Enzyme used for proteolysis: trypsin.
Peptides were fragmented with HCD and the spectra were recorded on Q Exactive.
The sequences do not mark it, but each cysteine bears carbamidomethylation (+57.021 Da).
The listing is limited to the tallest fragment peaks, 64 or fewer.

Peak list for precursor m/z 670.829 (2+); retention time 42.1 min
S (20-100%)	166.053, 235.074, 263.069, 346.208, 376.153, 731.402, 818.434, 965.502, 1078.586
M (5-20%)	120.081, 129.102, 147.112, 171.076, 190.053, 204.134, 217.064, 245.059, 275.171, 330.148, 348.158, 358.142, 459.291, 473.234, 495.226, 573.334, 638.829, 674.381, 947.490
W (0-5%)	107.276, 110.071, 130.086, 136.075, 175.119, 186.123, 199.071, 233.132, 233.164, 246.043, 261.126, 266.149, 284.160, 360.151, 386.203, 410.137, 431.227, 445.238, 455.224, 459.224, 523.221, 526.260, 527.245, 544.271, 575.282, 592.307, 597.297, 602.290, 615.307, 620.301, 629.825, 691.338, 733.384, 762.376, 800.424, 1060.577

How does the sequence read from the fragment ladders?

Converting the precursor at m/z 670.829 (2+) to neutral mass gives 1339.643 Da.

The y-ion series, read from the C-terminus, with a start of 19.018 (water plus a proton):
y1 147.112: +128.094 = K
y2 204.134: +57.022 = G
y3 275.171: +71.037 = A
y4 346.208: +71.037 = A
y5 459.291: +113.083 = L/I
y6 573.334: +114.043 = N
y7 674.381: +101.047 = T
y8 731.402: +57.021 = G
y9 818.434: +87.032 = S
y10 965.502: +147.068 = F
y11 1078.586: +113.084 = L/I
What is left from the last y ion to MH+: 262.06 = a gap consistent with D + M(+15.99), or M + M

b series | from N-terminus | start H+ (1.007):
b2 263.069: +262.062 = a gap consistent with D + M(+15.99), or M + M
b3 376.153: +113.084 = L/I
b4 523.221: +147.068 = F

Combined: [gap 262.062]LFSGTNLAAGK. These steps give only the mass of each gap. Leu and Ile weigh the same, so both are written L.

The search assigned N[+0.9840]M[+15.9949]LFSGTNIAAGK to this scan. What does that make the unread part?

262.062: N[+0.9840]M[+15.9949], 262.062 by calculation
Its calculated mass is 1339.644 Da, and the precursor gives 1339.643.

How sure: 99%
Explained peaks: b(2) at 263.069, y(9) at 818.434, a(2) at 235.074, y(10) at 965.502, y(11) at 1078.586, y(4) at 346.208, b(3) at 376.153, y(8) at 731.402, y(3) at 275.171, y(2) at 204.134, y(1)-H2O at 129.102, y(5) at 459.291, Imm-F at 120.081, b(3)-H2O at 358.142, a(3) at 348.158, precursor-CH4SO^2 at 638.829, b(2)-H2O at 245.059, a(4) at 495.226, y(1) at 147.112, y(10)-H2O at 947.490, y(6) at 573.334, y(7) at 674.381, y(9)-H2O at 800.424, b(4) at 523.221, y(1)-NH3 at 130.086, M[+15.9949]L-CO internal at 233.132, y(2)-H2O at 186.123, y(11)-H2O at 1060.577, SGTN internal at 360.151, b(2)-NH3 at 246.043, b(4)-CH4SO at 459.224, M[+15.9949]L internal at 261.126, b(2)-CH4SO at 199.071, GTNI internal at 386.203